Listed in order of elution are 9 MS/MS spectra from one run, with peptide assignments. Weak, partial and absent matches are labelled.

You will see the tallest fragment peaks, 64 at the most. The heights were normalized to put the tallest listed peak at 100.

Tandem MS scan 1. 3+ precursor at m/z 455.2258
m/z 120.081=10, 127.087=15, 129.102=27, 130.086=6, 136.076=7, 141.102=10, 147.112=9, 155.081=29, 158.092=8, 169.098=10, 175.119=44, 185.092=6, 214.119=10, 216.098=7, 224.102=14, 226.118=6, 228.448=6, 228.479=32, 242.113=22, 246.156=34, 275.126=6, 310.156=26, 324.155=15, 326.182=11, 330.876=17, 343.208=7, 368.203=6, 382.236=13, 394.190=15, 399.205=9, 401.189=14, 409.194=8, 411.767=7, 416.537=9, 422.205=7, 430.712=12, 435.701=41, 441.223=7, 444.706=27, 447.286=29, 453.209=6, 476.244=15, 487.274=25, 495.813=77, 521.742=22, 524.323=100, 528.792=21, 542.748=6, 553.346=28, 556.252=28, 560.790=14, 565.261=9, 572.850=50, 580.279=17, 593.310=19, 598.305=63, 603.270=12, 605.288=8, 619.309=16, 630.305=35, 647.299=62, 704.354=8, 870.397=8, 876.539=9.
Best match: NEM[+15.9949]LRVETEAR (0.90)
Elemental formula: C54H94N18O21S | Source protein: ATPase family AAA domain-containing protein 3B (ATAD3B, Q5T9A4)
Peak identities: 175.119 = y1 +R; 246.156 = y2 +A; 476.244 = y4 +TE; 605.288 = y5 +E; 704.354 = y6 +V; 487.274 = y8++ +LR; 560.790 = y9++ +M[+15.9949]; 158.092 = y1-NH3; 528.792 = y9-CH4SO++; 216.098 = a2
Looks chimeric with: HRDTHPGSPGSPGPALRPLPAR (5+), giving 343.208 = y3; 409.194 = b3; 553.346 = y5; 647.299 = b5

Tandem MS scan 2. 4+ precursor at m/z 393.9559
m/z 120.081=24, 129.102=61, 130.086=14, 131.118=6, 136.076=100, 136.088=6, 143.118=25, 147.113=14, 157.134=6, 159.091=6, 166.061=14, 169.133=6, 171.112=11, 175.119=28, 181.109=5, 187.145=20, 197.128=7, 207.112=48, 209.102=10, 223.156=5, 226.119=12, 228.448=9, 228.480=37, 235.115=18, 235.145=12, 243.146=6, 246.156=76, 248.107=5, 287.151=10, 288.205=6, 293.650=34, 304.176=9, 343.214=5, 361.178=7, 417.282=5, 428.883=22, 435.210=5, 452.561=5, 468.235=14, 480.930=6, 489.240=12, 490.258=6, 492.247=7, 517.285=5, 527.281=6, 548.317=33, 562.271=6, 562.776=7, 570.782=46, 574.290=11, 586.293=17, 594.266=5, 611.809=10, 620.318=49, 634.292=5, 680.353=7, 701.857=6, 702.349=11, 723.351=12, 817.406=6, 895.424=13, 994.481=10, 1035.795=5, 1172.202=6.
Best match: VAYVNFRHPQDAR (0.99)
Elemental formula: C70H105N23O19 | Source protein: Putative RNA-binding protein 15B (RBM15B, Q8NDT2)
Peak identities: 175.119 = y1 +R; 246.156 = y2 +A; 361.178 = y3 +D; 489.240 = y4 +Q; 586.293 = y5 +P; 293.650 = y5++; 723.351 = y6 +H; 570.782 = y9++ +NFR; 620.318 = y10++ +V; 701.857 = y11++ +Y; 468.235 = y11+++; 171.112 = b2 +VA; 562.271 = y9-NH3++; 611.809 = y10-NH3++; 143.118 = a2; 226.119 = PQ internal; 304.176 = FR internal; 517.285 = VNFR internal; 120.081 = Imm-F; 136.076 = Imm-Y; 562.776 = y9-NH3++ iso1

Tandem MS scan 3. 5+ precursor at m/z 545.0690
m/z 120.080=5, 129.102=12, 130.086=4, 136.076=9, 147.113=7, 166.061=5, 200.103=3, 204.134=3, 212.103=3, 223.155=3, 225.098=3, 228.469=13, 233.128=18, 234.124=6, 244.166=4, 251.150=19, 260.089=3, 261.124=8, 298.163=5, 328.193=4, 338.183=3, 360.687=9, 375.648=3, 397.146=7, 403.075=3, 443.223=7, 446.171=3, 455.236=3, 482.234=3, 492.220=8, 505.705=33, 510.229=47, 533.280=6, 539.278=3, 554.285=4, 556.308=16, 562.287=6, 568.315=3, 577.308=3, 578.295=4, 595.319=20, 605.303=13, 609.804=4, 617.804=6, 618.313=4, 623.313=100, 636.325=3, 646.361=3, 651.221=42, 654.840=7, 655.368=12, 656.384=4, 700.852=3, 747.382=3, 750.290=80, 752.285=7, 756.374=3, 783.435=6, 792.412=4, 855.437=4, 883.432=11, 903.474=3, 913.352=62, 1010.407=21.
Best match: KENALVQMADGNQAQLAM[+15.9949]SHLNGHK (0.70) / KENALVQM[+15.9949]ADGNQAQLAMSHLNGHK (0.20)
Source protein: Polypyrimidine tract-binding protein 1 (PTBP1, P26599)
Peak identities, assuming the first: 147.113 = y1 +K; 455.236 = y4 +NGH; 568.315 = y5 +L; 792.412 = y7 +SH; 562.287 = y10++ +LAM[+15.9949]; 443.223 = b4; 556.308 = b5 +L; 655.368 = b6 +V; 328.193 = b6++; 783.435 = b7 +Q; 756.374 = b21+++; 129.102 = y1-H2O; 130.086 = y1-NH3; 617.804 = y11-NH3++; 539.278 = b5-NH3; 883.432 = b17-NH3++

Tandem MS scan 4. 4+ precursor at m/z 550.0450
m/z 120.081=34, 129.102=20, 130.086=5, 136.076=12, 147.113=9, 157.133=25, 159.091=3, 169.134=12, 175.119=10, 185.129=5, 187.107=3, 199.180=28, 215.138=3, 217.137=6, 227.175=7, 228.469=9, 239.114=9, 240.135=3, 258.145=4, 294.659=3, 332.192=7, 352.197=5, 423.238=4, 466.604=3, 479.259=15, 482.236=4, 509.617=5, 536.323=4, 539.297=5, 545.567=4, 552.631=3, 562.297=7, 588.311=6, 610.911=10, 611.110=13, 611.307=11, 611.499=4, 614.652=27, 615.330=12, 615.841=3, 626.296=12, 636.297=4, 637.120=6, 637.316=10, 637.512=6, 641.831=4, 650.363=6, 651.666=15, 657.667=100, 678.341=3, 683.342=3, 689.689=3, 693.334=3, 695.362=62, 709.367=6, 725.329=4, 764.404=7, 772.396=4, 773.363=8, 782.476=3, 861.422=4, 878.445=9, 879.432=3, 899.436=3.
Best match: LLEGEEERLRLSPSPTSQR (0.99)
Elemental formula: C92H157N29O33 | Source protein: Prelamin-A/C (LMNA, P02545)
Peak identities: 175.119 = y1 +R; 588.311 = y5; 294.659 = y5++; 772.396 = y7 +PS; 466.604 = y12+++; 509.617 = y13+++ +E; 552.631 = y14+++ +E; 614.652 = y16+++ +GE; 657.667 = y17+++ +E; 695.362 = y18+++ +L; 227.175 = b2 +LL; 199.180 = a2
Looks chimeric with: AITHLNNNFM[+15.9949]FGQK (3+), giving 147.113 = y1; 185.129 = b2; 332.192 = y3; 423.238 = b4; 479.259 = y4; 626.296 = y5; 650.363 = b6; 764.404 = b7; 773.363 = y6; 878.445 = b8

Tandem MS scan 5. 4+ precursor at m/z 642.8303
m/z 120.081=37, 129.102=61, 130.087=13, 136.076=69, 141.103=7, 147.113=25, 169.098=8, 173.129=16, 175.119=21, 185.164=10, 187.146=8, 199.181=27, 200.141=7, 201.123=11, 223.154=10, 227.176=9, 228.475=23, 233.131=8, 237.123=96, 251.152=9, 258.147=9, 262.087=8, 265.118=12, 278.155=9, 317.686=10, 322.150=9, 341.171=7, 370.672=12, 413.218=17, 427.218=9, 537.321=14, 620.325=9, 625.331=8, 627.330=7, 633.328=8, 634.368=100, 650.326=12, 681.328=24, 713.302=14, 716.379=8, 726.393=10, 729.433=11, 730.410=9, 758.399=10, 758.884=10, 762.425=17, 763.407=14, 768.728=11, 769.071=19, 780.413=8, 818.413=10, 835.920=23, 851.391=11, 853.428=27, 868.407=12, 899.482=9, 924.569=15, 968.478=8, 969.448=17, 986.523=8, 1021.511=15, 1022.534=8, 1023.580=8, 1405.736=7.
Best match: TYPEERMPLPAPSLSHQPPPAPR (0.90)
Elemental formula: C115H178N32O33S | Source protein: YLP motif-containing protein 1 (YLPM1, P49750)
Peak identities: 175.119 = y1 +R; 537.321 = y5; 634.368 = y6 +P; 317.686 = y6++; 762.425 = y7 +Q; 899.482 = y8 +H; 986.523 = y9 +S; 726.393 = y14++; 768.728 = y21+++; 265.118 = b2 +TY; 237.123 = a2; 650.326 = PSLSHQ internal; 136.076 = Imm-Y

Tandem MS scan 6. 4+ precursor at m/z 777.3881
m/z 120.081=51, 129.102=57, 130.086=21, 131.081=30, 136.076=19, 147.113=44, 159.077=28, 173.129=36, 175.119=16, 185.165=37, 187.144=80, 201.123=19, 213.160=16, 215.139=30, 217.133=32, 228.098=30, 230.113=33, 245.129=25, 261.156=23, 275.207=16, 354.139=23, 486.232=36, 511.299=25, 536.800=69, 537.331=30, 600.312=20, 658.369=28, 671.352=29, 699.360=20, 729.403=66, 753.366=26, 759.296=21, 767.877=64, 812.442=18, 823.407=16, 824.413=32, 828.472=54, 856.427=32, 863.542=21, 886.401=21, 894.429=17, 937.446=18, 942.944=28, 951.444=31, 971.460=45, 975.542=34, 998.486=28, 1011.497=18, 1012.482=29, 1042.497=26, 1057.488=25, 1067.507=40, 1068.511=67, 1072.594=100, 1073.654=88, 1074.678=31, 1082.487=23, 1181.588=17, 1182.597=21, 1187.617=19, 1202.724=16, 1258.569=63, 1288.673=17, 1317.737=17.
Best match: ASSISLDHNSVSSSSENSDEPLNLTFIKK (0.90)
Elemental formula: C131H212N36O51 | Source protein: Zinc finger E-box-binding homeobox 2 (ZEB2, O60315)
Peak identities: 147.113 = y1 +K; 275.207 = y2 +K; 863.542 = y7; 1073.654 = y9 +PL; 537.331 = y9++; 1202.724 = y10 +E; 1317.737 = y11 +D; 998.486 = y18++; 159.077 = b2 +AS; 1012.482 = b10; 129.102 = y1-H2O; 130.086 = y1-NH3; 228.098 = b3-H2O; 886.401 = b18-H2O++; 131.081 = a2; 120.081 = Imm-F

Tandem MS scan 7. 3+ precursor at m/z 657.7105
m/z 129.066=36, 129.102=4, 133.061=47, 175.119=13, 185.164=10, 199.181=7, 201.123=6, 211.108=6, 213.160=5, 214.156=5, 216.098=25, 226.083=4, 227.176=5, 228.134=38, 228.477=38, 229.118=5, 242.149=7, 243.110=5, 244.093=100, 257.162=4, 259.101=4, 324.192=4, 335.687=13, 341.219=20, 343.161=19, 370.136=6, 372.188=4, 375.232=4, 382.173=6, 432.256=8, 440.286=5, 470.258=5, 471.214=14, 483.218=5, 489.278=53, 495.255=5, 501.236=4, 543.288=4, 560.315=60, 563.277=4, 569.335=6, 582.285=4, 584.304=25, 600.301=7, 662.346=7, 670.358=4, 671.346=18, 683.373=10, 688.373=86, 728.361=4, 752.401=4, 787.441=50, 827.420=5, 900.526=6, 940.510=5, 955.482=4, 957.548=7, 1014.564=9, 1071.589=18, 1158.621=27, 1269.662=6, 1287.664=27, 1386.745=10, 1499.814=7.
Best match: AQATTVKSLSQCVLRLPR (0.60) / anything else (0.40)
Peak identities: 175.119 = y1 +R; 1071.589 = y9; 372.188 = b4; 787.441 = b8; 900.526 = b9 +L; 683.373 = b7-NH3

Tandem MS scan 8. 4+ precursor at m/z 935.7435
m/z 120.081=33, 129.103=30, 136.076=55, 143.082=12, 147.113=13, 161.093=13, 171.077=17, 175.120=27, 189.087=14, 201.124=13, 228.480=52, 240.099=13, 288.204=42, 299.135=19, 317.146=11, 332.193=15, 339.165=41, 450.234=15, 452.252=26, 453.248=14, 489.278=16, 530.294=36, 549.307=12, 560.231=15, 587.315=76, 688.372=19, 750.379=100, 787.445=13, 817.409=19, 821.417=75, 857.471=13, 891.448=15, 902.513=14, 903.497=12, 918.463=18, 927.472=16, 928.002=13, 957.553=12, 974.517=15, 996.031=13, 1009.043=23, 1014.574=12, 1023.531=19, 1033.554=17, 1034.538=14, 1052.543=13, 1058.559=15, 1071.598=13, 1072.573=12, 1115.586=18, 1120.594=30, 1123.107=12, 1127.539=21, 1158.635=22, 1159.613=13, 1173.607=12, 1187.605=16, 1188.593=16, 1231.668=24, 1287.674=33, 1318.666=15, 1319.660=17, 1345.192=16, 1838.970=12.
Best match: STQQDIYAGSVQPILRHLLEGQNASVLAYGPTGAGK (0.90)
Elemental formula: C164H263N47O53 | Source protein: Kinesin-like protein KIF22 (KIF22, Q14807)
Peak identities: 147.113 = y1 +K; 332.193 = y4 +GAG; 530.294 = y6 +PT; 587.315 = y7 +G; 750.379 = y8 +Y; 821.417 = y9 +A; 1120.594 = y12 +SVL; 1231.668 = y24++; 189.087 = b2 +ST; 317.146 = b3 +Q; 560.231 = b5 +QD; 129.103 = y1-H2O; 1287.674 = y14-H2O; 171.077 = b2-H2O; 299.135 = b3-H2O; 996.031 = b18-NH3++; 1345.192 = b25-H2O++; 161.093 = a2; 136.076 = Imm-Y

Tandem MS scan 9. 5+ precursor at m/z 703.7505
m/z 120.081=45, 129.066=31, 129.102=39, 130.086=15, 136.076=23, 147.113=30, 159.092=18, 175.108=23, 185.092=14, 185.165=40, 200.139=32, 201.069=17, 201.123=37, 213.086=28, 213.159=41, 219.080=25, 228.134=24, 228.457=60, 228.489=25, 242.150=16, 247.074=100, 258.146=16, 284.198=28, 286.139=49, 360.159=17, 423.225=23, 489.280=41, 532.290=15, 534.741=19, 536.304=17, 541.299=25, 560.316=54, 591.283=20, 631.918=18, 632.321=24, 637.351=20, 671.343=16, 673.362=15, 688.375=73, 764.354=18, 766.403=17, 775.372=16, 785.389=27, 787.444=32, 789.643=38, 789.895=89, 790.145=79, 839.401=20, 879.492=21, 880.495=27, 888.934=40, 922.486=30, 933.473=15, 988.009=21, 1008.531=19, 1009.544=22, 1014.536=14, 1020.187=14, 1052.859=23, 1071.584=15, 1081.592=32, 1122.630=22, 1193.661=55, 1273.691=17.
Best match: MDLPDAQDKFHELMSQLQNPKDFLHLFEK (0.90)
Elemental formula: C158H240N40O47S2 | Source protein: GTP-binding protein 10 (GTPBP10, A4D1E9)
Peak identities: 147.113 = y1 +K; 423.225 = y3 +FE; 536.304 = y4 +L; 673.362 = y5 +H; 1273.691 = y10; 637.351 = y10++; 922.486 = y15++; 988.009 = y16++ +M; 1020.187 = y25+++; 631.918 = y26^5 +P; 247.074 = b2 +MD; 360.159 = b3 +L; 129.102 = y1-H2O; 130.086 = y1-NH3; 258.146 = y2-H2O; 219.080 = a2; 120.081 = Imm-F

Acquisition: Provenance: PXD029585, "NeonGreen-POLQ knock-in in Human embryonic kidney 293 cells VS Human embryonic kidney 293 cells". The material is from Homo sapiens. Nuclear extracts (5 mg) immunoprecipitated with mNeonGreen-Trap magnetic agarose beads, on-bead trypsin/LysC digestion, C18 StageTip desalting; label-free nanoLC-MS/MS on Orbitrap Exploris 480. The sample: strain: HEK-293T; material: nuclear extract; extract: mNeonGreen-Trap immunoprecipitation. Digestion protease: trypsin. The fragmentation method was HCD, and the measurements were made on Orbitrap Exploris 480.